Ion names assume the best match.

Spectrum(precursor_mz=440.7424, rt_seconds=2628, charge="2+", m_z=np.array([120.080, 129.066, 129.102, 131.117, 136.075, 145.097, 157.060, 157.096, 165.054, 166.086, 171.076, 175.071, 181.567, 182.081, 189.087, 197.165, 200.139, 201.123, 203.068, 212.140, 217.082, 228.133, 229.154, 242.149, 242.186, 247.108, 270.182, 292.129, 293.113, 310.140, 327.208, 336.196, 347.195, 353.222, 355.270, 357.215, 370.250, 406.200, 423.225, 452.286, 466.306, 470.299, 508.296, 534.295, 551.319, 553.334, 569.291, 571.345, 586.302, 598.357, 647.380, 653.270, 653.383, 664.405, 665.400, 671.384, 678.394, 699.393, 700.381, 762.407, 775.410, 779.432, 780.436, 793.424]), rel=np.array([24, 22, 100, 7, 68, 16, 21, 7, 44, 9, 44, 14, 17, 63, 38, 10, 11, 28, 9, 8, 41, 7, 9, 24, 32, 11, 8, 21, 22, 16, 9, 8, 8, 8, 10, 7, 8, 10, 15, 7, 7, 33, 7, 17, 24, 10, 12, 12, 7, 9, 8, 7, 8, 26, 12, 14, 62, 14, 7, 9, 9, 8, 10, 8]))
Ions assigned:
y1	182.081
y2	310.140
y3	423.225
y4	551.319
y5	664.405
y6	779.432
b2	217.082
b5	571.345
y2-H2O	292.129
y2-NH3	293.113
y3-NH3	406.200
y4-NH3	534.295
y5-NH3	647.380
y6-NH3	762.407
b5-H2O	553.334
a2	189.087
internal LKI	355.270
internal DLK	357.215
internal DLKI	470.299
Imm-Y	136.075
Best candidate: TDLKIQY - 0.99
Modifications: none; Elemental formula: C40H65N9O13; Mass error: +0.1 ppm; Bonds covered: 6 of 6; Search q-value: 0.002; Protein match: Aldehyde dehydrogenase 1A1 (ALDH1A1, P00352); Taxon: Homo sapiens; Observed mass: 879.470 Da; Residues the ladder does not order: none

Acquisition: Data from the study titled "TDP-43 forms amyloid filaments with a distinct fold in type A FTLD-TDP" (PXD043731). The sample was obtained from Homo sapiens. Enzyme: chymotrypsin. Note that the data were acquired on Orbitrap Eclipse with HCD fragmentation.